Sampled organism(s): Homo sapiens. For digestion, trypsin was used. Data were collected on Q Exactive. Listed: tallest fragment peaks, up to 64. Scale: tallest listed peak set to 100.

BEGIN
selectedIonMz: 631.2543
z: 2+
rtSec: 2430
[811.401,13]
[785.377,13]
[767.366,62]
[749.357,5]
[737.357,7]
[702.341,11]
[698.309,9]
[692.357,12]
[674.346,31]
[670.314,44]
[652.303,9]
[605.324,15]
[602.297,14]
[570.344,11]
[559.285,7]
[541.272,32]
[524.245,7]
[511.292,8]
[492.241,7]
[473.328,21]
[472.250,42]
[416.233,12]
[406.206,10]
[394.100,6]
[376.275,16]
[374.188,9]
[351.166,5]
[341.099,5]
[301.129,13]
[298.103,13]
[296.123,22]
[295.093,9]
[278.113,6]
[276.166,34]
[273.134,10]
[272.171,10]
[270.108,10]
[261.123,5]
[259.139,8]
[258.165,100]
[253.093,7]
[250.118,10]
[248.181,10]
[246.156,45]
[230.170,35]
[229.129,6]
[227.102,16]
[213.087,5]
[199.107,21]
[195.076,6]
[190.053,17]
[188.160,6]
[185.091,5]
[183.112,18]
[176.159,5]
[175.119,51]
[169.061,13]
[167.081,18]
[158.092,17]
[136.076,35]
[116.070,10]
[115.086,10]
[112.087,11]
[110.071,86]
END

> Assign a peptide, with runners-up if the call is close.
- [Acetyl]-M[Oxidation]YHS[Phospho]LSETR, probability 85%

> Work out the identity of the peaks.
mz,ion
175.119,y1 +R
276.166,y2 +T
492.241,y4 +SE
605.324,y5 +L
190.053,b1 +[Acetyl]-M[Oxidation]
158.092,y1-NH3
259.139,y2-NH3
674.346,y6-H3PO4
811.401,y7-H3PO4
406.206,y7-H3PO4++
110.071,Imm-H
112.087,Imm-R-NH3
136.076,Imm-Y